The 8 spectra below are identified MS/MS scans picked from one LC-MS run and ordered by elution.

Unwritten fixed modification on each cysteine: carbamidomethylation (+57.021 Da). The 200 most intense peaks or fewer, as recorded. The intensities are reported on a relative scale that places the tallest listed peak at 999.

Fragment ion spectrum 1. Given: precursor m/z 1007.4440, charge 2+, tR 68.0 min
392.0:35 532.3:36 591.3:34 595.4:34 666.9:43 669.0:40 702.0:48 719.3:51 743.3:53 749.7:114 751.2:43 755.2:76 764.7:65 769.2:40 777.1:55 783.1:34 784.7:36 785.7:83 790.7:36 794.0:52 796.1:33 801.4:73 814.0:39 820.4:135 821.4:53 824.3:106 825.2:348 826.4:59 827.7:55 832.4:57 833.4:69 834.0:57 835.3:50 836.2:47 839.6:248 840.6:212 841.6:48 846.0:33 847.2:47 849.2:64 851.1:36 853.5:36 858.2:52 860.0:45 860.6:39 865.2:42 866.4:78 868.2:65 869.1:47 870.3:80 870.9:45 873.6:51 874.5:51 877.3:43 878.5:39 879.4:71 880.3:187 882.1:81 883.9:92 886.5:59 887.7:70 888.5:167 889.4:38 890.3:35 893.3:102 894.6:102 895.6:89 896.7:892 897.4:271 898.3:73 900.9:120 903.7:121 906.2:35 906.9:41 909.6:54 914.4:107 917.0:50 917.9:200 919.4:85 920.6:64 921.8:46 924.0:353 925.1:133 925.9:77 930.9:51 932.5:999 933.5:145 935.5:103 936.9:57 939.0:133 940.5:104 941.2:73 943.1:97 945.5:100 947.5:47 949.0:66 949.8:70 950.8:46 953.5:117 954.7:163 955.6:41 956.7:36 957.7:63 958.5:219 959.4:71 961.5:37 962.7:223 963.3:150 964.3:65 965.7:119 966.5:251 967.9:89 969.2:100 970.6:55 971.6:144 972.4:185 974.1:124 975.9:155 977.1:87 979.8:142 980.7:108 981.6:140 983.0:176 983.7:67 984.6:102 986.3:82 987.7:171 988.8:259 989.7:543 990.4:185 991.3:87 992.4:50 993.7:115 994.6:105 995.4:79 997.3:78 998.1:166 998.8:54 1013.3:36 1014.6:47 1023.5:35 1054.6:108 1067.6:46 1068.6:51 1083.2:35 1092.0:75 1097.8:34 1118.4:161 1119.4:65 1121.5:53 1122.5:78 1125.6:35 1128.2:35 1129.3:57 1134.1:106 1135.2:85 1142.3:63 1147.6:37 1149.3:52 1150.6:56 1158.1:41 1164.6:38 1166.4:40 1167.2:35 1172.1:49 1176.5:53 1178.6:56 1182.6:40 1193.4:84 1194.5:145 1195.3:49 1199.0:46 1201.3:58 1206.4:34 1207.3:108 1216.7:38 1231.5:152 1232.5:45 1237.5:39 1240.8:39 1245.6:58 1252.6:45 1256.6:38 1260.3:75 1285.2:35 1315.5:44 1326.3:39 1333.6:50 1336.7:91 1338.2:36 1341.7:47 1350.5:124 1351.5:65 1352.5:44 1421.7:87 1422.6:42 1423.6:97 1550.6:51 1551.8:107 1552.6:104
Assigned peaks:
mz,ion
532.3,y4
833.4,y6 +WD
947.5,y7 +N
1118.4,y9 +NG
1231.5,y10 +I
1350.5,b11-NH3
1119.4,y9 13C
1232.5,y10 13C
1351.5,b11-NH3 13C
Proposed sequence: YFEDEVINGNWDEVER, probability 90%
Share of listed intensity explained: 4%
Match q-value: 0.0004
Observed mass: 2012.873 Da
Residues whose order the peaks leave open: Y1-V6, N8-G9, W11-D12, E13-R16

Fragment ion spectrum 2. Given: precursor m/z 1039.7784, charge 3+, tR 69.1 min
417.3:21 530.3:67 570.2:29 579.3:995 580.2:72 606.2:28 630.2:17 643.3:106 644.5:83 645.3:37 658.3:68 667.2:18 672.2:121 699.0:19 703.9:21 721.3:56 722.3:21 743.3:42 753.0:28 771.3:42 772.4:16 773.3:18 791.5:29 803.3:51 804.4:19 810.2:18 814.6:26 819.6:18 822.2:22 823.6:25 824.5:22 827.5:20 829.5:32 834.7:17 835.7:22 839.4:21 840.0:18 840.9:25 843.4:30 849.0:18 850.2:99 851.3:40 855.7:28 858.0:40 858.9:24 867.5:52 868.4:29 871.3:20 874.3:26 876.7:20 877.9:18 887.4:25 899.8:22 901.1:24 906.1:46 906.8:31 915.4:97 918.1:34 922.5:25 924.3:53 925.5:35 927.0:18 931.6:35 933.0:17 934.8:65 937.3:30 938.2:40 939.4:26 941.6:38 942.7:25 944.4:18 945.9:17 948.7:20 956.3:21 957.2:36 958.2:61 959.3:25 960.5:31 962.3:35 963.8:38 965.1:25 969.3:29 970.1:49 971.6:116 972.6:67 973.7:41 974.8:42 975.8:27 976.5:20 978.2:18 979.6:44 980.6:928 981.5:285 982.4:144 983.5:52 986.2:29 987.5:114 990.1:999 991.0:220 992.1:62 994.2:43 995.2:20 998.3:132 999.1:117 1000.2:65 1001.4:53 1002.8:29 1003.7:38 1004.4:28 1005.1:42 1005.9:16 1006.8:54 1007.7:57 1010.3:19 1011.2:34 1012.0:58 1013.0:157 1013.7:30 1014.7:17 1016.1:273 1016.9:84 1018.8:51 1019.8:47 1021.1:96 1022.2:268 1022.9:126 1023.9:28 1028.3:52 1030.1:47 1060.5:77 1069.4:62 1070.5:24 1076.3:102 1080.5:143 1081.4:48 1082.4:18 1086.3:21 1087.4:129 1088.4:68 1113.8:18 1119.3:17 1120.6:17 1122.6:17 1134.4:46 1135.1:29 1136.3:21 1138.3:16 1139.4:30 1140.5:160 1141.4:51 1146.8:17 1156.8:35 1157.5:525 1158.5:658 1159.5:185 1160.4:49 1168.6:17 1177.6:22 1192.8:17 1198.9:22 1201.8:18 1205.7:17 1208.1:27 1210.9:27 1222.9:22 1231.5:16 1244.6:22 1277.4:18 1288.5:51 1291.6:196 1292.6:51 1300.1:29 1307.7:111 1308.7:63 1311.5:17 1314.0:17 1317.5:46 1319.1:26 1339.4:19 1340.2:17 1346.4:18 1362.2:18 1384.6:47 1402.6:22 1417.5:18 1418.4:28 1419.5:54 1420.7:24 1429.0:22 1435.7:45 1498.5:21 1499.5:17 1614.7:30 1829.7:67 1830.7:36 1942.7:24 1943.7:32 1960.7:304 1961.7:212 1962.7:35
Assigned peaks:
mz,ion
606.2,y6
721.3,y7 +D
850.2,y8 +E
1060.5,y10 +PL
1157.5,y11 +P
579.3,y11(2+)
1288.5,y12 +M
980.6,y18(2+)
1016.1,y19(2+) +A
1080.5,y20(2+) +E
843.4,b8
958.2,b9 +D
1087.4,b10 +E
1158.5,b11 +A
1384.6,b13 +PE
1498.5,b14 +N
1829.7,b17 +DTD
915.4,b17(2+)
1960.7,b18 +M
971.6,y18-H2O(2+)
1140.5,b11-H2O or y11-NH3
722.3,y7 13C
851.3,y8 13C
959.3,b9 13C
1088.4,b10 13C
1159.5,b11 13C
1499.5,b14 13C
1830.7,b17 13C
1961.7,b18 13C
Proposed sequence: LGLSIDEDDEAPENDTDMPPLEDDAGESK, probability 90%
Share of listed intensity explained: 40%
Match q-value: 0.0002
Observed mass: 3116.313 Da
Residues whose order the peaks leave open: L1-D8, P12-E13, D15-D17, P20-L21, D24-K29

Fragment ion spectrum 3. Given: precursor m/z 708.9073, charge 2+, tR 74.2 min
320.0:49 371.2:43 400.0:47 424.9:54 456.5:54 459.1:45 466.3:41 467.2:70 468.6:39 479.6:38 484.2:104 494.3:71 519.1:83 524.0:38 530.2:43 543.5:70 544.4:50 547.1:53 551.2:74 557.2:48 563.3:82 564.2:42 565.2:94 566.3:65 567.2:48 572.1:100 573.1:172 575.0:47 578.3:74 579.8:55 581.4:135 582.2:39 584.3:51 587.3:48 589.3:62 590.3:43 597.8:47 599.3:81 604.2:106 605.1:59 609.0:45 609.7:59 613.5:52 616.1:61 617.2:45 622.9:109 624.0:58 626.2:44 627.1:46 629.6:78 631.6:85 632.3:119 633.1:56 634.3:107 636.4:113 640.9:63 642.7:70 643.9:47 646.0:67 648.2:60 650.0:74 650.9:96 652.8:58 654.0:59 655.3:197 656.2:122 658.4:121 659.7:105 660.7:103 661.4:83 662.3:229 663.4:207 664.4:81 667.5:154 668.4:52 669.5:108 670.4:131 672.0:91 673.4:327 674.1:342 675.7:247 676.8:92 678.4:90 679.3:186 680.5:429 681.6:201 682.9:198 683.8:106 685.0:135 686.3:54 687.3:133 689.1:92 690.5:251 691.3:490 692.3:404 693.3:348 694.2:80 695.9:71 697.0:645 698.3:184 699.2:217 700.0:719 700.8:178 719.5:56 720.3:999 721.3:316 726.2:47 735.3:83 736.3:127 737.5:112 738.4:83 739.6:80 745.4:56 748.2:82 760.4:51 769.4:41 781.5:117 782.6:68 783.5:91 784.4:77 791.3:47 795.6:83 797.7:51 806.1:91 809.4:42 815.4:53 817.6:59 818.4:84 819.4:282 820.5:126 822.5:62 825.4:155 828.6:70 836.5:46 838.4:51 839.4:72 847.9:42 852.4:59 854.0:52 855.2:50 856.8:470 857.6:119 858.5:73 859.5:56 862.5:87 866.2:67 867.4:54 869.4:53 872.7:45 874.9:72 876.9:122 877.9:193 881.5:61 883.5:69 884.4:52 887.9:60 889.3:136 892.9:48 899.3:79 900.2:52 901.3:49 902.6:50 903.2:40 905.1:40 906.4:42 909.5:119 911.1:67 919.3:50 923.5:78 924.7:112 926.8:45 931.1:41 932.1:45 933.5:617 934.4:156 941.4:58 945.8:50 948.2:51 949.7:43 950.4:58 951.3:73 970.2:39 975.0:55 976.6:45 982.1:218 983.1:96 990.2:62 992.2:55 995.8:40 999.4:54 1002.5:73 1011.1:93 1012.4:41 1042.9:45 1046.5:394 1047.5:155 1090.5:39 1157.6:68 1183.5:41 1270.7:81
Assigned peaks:
mz,ion
494.3,y4
720.3,y6 +PE
819.4,y7 +V
933.5,y8 +N
1046.5,y9 +L
371.2,b4
484.2,b5 +L
923.5,b9
1157.6,b11 +SF
1270.7,b12 +L
466.3,b5-H2O
906.4,b9-NH3
700.0,precursor-H2O(2+)
721.3,y6 13C
820.5,y7 13C
934.4,y8 13C
1047.5,y9 13C
Proposed sequence: LGSILNVPESFLK, probability 99%
Share of listed intensity explained: 20%
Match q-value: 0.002
Observed mass: 1415.800 Da
Residues whose order the peaks leave open: L1-I4, P8-E9, S10-F11

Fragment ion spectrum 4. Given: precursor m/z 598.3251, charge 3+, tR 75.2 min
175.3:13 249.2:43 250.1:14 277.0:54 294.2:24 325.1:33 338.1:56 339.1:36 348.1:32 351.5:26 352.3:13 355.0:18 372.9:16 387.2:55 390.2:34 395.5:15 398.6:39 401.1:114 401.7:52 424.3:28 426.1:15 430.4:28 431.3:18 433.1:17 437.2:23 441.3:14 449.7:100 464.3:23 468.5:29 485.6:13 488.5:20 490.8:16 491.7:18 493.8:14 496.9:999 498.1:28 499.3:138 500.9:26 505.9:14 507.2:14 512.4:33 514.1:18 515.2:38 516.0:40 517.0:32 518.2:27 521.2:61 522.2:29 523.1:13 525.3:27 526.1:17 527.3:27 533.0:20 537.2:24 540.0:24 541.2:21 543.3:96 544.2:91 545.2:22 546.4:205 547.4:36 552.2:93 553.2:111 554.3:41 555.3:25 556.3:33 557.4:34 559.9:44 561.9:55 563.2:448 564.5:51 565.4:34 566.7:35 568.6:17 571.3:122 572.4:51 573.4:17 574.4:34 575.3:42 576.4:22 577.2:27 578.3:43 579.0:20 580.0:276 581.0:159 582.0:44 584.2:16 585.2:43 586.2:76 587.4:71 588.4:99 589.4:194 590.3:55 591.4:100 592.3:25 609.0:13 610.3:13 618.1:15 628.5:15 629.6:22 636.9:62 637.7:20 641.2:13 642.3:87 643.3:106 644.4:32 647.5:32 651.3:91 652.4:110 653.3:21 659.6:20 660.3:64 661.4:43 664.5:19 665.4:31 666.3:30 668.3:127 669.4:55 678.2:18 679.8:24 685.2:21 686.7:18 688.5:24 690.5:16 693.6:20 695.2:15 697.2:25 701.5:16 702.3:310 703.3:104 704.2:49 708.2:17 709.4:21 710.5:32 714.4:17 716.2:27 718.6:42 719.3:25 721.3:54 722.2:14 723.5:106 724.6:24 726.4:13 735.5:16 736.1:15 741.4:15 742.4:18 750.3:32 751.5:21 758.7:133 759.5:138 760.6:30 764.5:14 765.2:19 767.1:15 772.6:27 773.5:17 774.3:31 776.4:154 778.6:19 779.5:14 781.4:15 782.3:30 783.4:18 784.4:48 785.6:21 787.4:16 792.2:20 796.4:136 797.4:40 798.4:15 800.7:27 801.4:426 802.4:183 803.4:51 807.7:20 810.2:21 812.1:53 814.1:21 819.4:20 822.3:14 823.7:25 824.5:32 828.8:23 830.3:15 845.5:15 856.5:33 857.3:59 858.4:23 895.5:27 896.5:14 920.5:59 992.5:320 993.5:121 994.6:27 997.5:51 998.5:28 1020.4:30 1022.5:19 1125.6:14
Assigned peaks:
mz,ion
294.2,y2 +FK
464.3,y4 +GL
521.2,y5 +G
668.3,y6 +F
796.4,y7 +Q
895.5,y8 +V
992.5,y9 +P
496.9,y9(2+)
546.4,y10(2+) +V
723.5,y13(2+) +PEQ
758.7,y14(2+) +A
348.1,b3 +YIA
702.3,b6 +PEQ
801.4,b7 +V
449.7,b8(2+) +P
997.5,b9 +V
499.3,b9(2+)
563.2,b10(2+) +Q
651.3,y6-NH3
249.2,a2
669.4,y6 13C
703.3,b6 13C
797.4,y7 13C
802.4,b7 13C
896.5,y8 13C
993.5,y9 13C
998.5,b9 13C
Proposed sequence: YIAPEQVPVQFGGLFK, probability 99%
Share of listed intensity explained: 41%
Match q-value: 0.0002
Observed mass: 1791.953 Da
Residues whose order the peaks leave open: Y1-I2, P4-Q6, G13-L14, F15-K16

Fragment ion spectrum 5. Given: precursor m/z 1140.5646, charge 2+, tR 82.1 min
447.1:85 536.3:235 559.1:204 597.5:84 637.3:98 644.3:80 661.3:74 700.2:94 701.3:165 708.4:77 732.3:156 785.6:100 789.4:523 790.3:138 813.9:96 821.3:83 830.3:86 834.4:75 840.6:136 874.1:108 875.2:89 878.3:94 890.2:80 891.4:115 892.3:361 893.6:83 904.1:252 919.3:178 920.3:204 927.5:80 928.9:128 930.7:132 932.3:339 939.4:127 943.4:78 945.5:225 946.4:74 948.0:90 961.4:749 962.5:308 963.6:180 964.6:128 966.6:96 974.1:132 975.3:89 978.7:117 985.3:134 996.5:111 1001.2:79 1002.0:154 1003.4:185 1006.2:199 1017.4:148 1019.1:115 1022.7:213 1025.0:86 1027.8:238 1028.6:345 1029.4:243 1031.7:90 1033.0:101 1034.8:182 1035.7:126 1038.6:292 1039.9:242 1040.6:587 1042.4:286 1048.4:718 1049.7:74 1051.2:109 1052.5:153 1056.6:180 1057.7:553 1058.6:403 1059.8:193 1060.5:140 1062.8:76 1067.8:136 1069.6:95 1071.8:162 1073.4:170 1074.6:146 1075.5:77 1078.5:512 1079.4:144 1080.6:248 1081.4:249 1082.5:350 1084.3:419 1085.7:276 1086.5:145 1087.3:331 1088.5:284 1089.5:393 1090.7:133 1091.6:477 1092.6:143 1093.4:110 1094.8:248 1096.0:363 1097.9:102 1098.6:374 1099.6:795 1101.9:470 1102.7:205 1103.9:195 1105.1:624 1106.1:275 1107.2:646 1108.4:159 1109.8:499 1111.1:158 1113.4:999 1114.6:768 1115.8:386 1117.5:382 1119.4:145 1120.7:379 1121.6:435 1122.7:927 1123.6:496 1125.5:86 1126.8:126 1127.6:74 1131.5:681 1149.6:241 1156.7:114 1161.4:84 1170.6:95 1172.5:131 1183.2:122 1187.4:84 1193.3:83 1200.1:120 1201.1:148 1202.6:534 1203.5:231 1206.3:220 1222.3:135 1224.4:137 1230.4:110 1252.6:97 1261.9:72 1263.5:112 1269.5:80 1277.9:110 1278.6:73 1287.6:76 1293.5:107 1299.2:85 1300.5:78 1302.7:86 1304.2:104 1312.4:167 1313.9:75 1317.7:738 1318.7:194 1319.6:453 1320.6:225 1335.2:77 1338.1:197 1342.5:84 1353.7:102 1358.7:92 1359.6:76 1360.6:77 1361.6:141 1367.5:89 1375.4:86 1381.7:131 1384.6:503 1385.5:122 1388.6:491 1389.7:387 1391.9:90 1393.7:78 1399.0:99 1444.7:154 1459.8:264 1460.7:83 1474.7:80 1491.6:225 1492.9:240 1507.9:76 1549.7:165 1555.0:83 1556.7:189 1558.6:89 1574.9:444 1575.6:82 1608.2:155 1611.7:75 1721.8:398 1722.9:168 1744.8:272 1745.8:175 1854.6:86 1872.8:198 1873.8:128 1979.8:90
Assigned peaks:
mz,ion
536.3,y4
732.3,y6 +PV
789.4,y7 +G
961.4,y9 +GD
1202.6,y12 +AGL
1317.7,y13 +D
1388.6,y14 +A
1459.8,y15 +A
1574.9,y16 +D
1721.8,y17 +F
1048.4,y21(2+)
1084.3,y22(2+) +A
821.3,b8
892.3,b9 +A
1078.5,b11 +AD
1149.6,b12 +A
1319.6,b14 +GL
1491.6,b16 +GD
1744.8,b19 +GPV
1872.8,b20 +Q
943.4,y9-H2O
1300.5,y13-NH3
1556.7,y16-H2O
945.5,b10-H2O
1358.7,b15-H2O
790.3,y7 13C
946.4,b10-H2O 13C
962.5,y9 13C
1079.4,b11 13C
1203.5,y12 13C
1318.7,y13 13C
1320.6,b14 13C
1389.7,y14 13C
1460.7,y15 13C
1722.9,y17 13C
1745.8,b19 13C
1873.8,b20 13C
Proposed sequence: IAFGAVFDAADAGLGDGPVQFNK, probability 99%
Share of listed intensity explained: 26%
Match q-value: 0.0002
Observed mass: 2279.115 Da
Residues whose order the peaks leave open: F3-V6, G13-L14, G15-D16, P18-V19, F21-K23

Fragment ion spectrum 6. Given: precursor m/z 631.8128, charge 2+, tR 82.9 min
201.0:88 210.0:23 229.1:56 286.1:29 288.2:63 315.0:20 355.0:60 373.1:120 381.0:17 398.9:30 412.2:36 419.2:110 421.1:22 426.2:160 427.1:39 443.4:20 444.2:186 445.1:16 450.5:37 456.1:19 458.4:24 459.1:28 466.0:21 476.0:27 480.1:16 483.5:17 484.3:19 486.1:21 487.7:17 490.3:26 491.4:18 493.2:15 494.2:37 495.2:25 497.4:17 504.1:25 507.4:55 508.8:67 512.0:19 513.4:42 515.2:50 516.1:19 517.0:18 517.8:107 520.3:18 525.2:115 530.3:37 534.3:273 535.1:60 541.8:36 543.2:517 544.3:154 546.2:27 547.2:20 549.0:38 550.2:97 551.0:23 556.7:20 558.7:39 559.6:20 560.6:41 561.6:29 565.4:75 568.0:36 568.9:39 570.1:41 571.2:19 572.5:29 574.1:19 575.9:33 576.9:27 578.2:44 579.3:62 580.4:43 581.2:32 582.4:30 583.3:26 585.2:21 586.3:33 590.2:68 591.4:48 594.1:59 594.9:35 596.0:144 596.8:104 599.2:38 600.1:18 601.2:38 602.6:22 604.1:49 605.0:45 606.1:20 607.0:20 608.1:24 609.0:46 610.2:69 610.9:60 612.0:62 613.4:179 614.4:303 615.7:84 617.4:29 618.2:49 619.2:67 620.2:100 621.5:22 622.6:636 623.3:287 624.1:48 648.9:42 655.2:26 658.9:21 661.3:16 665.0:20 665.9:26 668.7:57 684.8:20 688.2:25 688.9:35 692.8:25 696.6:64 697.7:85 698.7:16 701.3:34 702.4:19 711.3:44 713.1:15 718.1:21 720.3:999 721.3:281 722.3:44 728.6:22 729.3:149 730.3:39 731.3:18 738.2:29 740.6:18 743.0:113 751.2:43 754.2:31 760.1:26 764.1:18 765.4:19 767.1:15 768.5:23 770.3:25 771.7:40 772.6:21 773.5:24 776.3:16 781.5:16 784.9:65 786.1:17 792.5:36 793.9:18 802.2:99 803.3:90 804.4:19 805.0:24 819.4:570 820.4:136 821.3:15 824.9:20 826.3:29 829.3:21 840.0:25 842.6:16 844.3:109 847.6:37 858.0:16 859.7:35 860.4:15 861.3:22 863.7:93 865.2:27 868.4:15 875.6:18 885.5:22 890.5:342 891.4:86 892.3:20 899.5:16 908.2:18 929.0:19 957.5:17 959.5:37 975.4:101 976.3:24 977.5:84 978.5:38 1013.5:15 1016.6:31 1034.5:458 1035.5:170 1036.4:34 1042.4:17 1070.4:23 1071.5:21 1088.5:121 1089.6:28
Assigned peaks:
mz,ion
288.2,y2 +IR
419.2,y3 +M
534.3,y4 +D
720.3,y5 +W
819.4,y6 +V
890.5,y7 +A
977.5,y8 +S
1034.5,y9 +G
517.8,y9(2+)
229.1,b2 +DL
286.1,b3 +G
373.1,b4 +S
444.2,b5 +A
543.2,b6 +V
729.3,b7 +W
844.3,b8 +D
975.4,b9 +M
1088.5,b10 +I
426.2,b5-H2O
525.2,b6-H2O
201.0,a2
622.6,precursor-H2O(2+)
427.1,b5-H2O 13C
445.1,b5 13C
535.1,y4 13C
544.3,b6 13C
721.3,y5 13C
730.3,b7 13C
820.4,y6 13C
891.4,y7 13C
976.3,b9 13C
978.5,y8 13C
1035.5,y9 13C
1089.6,b10 13C
Proposed sequence: DLGSAVWDMIR, probability 99%
Share of listed intensity explained: 51%
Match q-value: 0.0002
Observed mass: 1261.611 Da
Residues whose order the peaks leave open: D1-L2

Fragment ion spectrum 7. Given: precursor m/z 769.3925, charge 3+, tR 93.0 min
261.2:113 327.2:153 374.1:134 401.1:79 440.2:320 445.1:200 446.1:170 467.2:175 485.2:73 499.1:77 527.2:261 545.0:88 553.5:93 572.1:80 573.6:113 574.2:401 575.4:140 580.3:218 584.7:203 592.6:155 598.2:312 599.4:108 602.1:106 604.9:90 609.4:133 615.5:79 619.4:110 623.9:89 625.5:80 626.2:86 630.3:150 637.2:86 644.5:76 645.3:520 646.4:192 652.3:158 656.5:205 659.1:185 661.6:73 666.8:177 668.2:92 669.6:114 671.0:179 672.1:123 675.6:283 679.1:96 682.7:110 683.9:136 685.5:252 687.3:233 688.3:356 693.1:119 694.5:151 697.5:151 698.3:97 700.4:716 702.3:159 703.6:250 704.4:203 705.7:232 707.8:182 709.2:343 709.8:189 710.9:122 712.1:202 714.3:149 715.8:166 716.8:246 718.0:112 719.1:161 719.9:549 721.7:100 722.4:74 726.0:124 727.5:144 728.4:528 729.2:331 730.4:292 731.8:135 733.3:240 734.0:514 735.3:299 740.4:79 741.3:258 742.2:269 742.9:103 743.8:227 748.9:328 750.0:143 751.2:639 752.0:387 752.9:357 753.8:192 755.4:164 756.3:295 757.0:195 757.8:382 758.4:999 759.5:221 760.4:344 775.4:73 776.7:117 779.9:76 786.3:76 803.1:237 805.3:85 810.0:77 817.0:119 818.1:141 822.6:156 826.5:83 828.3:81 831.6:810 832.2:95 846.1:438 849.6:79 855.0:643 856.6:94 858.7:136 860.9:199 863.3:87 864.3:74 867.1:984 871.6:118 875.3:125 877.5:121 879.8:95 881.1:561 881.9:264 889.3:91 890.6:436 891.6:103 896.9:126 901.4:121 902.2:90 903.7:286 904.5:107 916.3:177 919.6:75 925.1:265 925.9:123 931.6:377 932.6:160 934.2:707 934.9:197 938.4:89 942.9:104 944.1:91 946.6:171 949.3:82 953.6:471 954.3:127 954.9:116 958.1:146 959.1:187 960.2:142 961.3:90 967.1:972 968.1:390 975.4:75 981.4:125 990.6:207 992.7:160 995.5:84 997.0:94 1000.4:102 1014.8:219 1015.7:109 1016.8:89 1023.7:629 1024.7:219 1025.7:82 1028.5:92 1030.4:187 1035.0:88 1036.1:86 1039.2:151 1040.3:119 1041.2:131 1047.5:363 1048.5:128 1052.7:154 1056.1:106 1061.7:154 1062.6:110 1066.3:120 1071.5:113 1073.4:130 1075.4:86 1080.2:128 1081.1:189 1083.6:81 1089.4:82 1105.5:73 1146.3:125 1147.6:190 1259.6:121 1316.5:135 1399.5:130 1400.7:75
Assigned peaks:
mz,ion
261.2,y2 +NK
374.1,y3 +I
445.1,y4 +A
574.2,y5 +E
645.3,y6 +A
758.4,y7 +I
889.3,y8 +M
1047.5,y10 +GT
826.5,y15(2+)
855.0,y16(2+) +G
890.6,y17(2+) +A
934.2,y18(2+) +S
1061.7,y21(2+) +AAI
327.2,b4
440.2,b5 +I
527.2,b6 +S
598.2,b7 +A
1146.3,b12
1259.6,b13 +I
630.3,b13(2+)
1316.5,b14 +G
709.2,b15(2+) +T
831.6,b17(2+) +MI
867.1,b18(2+) +A
931.6,b19(2+) +E
967.1,b20(2+) +A
1023.7,b21(2+) +I
740.4,y7-H2O
1400.7,b15-NH3
700.4,b15-H2O(2+)
990.6,y19(2+) or y9
646.4,y6 13C
759.5,y7 13C
1048.5,y10 13C
Proposed sequence: AIAAISAGNDDFIGTMIAEAINK, probability 99%
Share of listed intensity explained: 31%
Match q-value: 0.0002
Observed mass: 2305.156 Da
Residues whose order the peaks leave open: A1-I2, N9-F12, N22-K23

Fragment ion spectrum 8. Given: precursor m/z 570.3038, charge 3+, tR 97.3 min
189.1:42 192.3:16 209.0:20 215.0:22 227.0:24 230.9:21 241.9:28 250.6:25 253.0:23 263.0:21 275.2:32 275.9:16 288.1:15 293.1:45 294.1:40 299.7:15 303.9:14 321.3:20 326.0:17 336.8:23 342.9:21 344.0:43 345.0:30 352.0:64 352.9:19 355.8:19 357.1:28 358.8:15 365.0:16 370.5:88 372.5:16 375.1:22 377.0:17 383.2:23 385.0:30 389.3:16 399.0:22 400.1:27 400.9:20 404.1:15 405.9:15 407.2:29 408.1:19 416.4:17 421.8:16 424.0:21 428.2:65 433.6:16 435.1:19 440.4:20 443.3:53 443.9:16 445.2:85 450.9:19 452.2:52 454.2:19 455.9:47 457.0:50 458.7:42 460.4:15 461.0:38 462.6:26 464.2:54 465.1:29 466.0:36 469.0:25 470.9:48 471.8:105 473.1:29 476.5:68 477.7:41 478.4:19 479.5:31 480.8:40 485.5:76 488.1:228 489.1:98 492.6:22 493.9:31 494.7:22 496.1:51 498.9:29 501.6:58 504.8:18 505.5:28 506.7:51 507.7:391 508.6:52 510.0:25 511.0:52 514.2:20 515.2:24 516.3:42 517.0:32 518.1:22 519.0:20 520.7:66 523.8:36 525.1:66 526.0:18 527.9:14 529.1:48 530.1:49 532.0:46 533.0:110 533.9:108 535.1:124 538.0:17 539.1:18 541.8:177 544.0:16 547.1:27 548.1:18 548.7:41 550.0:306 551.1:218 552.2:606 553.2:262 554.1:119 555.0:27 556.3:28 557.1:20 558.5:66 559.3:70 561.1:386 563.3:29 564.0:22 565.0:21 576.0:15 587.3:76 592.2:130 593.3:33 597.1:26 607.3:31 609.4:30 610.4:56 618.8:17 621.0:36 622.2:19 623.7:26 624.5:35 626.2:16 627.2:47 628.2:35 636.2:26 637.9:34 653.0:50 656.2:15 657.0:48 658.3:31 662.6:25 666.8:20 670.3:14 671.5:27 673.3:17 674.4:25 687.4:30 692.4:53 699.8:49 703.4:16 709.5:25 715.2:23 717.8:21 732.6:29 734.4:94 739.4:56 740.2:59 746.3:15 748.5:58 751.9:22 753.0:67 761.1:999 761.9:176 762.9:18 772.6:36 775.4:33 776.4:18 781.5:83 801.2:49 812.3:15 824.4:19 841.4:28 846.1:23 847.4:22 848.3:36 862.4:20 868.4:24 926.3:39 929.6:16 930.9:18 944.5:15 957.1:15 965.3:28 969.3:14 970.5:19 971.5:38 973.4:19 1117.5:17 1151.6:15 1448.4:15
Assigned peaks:
mz,ion
275.2,y3 +GAK
445.2,y5 +AV
592.2,y6 +F
739.4,y7 +F
370.5,y7(2+)
868.4,y8 +E
541.8,y10(2+) +IT
761.1,y14(2+)
189.1,b2 +GM
841.4,b8
533.0,y10-H2O(2+)
593.3,y6 13C
Proposed sequence: GMPLEVITEFFAVGAK, probability 99%
Share of listed intensity explained: 18%
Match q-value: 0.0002
Observed mass: 1707.890 Da
Residues whose order the peaks leave open: G1-M2, P3-V6, I7-T8, A12-V13, G14-K16

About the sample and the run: Only two runs are present: one labelled as a control and one labelled 'PDSSalt', probably a salt treatment or a different sample type. Proteins were proteolysed with trypsin. Precursor fragmentation: CID. Fragment tolerance: 0.5 m/z.